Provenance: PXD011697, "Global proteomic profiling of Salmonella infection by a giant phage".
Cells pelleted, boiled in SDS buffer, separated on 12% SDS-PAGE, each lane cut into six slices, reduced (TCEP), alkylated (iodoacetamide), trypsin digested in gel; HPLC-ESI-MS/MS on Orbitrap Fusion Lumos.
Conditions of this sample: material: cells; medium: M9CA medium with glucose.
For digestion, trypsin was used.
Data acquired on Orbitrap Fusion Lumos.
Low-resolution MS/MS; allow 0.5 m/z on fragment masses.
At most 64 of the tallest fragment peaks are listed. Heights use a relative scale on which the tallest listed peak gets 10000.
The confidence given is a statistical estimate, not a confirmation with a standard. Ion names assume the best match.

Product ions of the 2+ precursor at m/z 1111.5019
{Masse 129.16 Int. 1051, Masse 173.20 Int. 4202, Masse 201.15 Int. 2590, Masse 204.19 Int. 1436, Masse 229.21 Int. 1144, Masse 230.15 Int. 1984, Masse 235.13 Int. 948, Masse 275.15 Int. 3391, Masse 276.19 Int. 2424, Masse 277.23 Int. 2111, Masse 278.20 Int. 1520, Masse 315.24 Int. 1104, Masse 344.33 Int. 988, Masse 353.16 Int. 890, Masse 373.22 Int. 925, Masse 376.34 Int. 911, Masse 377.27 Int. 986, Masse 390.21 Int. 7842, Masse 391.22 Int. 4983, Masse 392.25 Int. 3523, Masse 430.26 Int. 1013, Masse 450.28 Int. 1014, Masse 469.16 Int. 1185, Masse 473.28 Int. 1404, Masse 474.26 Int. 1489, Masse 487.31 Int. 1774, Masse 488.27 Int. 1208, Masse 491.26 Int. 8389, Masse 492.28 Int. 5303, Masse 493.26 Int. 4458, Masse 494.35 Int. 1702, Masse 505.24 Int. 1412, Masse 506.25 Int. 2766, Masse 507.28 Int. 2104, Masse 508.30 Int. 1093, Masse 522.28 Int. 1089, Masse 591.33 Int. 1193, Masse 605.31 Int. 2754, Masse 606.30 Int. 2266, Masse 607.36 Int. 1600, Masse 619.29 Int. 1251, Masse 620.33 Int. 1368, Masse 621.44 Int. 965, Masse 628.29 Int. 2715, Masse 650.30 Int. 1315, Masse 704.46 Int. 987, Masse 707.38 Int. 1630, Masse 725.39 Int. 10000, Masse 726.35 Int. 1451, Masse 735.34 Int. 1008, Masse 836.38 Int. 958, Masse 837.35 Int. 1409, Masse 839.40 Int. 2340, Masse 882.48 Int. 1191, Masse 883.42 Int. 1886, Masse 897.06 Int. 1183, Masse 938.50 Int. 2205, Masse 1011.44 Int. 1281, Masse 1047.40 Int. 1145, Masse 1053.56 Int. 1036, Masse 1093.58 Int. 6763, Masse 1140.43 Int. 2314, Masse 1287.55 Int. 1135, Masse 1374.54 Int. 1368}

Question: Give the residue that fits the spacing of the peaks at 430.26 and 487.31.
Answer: Gap: 57.05 | Match: glycine (G) | Residue mass: 57.02

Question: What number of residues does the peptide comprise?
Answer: 21 residues.

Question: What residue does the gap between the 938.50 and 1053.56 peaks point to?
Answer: For a gap of 115.06, the match is aspartate (D), with residue mass 115.03.

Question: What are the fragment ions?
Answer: 129.16 y1-H2O; 173.20 a2; 201.15 b2; 204.19 y2; 315.24 b3; 373.22 y4-NH3; 390.21 y4; 430.26 b4; 469.16 b5-H2O; 473.28 y5-H2O; 474.26 y5-NH3; 487.31 b5; 491.26 y5; 628.29 y6; 707.38 y7-H2O; 725.39 y7; 726.35 y7 M+1; 839.40 y8; 897.06 y17 2+; 938.50 y9; 1011.44 y19 2+; 1053.56 y10; 1140.43 y11; 1287.55 y12; 1374.54 y13

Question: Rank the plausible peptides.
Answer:
1) TVNDGPTYSFSDVNPHTGEGK, high

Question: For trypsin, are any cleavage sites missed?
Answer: None were missed.

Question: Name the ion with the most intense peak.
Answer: Peak at m/z 725.39, assigned y7: the last 7 residues (PHTGEGK), charge 1+.